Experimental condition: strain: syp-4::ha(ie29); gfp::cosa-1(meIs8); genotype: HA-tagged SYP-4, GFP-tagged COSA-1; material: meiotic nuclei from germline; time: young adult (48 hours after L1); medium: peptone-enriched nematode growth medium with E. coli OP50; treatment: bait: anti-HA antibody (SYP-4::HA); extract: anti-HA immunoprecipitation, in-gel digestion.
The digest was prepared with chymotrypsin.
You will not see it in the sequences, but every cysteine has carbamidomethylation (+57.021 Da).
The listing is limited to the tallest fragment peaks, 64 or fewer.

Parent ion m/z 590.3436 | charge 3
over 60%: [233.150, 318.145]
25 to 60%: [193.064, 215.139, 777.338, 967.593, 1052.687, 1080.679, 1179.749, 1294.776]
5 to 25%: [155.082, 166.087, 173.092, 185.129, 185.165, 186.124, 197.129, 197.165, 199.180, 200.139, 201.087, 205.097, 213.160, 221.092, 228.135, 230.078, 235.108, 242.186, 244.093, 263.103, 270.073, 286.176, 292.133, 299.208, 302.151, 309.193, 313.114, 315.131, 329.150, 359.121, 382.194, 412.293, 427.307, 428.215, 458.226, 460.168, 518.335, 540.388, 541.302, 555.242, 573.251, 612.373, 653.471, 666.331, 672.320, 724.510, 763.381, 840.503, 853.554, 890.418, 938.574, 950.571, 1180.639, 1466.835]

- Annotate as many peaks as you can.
  233.150 [y2 +TL]; 242.186 [b2 +KI]; 299.208 [b3 +G]; 427.307 [b4 +K]; 540.388 [b5 +I]; 653.471 [b6 +I]; 724.510 [b7 +A]; 853.554 [b8 +E]; 967.593 [b9 +N]; 1080.679 [b10 +L]; 1179.749 [b11 +V]; 1294.776 [b12 +D]; 215.139 [y2-H2O]; 286.176 [y3-H2O]; 458.226 [y5-NH3]; 573.251 [y6-NH3]; 672.320 [y7-NH3]; 950.571 [b9-NH3]; 1052.687 [a10]; 155.082 [int AT-H2O]; 173.092 [int AT]; 185.129 [int IA]; 185.165 [int LV-CO]; 186.124 [int GK]; 200.139 [int NL-CO]; 201.087 [int AE]; 213.160 [int LV]; 228.135 [int NL]; 230.078 [int DN]; 244.093 [int EN]; 315.131 [int AEN]; 412.293 [int IGKI]; 428.215 [int IAEN]

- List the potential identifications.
  KIGKIIAENLVDNGATL - 99%

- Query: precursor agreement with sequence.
  Expected m/z 590.3438; deviation -0.3 ppm.

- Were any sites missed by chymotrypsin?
  Missed after L10; count 1.

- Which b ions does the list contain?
  b2, b3, b4, b5, b6, b7, b8, b9, b10, b11 and b12.

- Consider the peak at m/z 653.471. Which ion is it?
  m/z 653.471 = b6; the first 6 residues (KIGKII), charge 1+.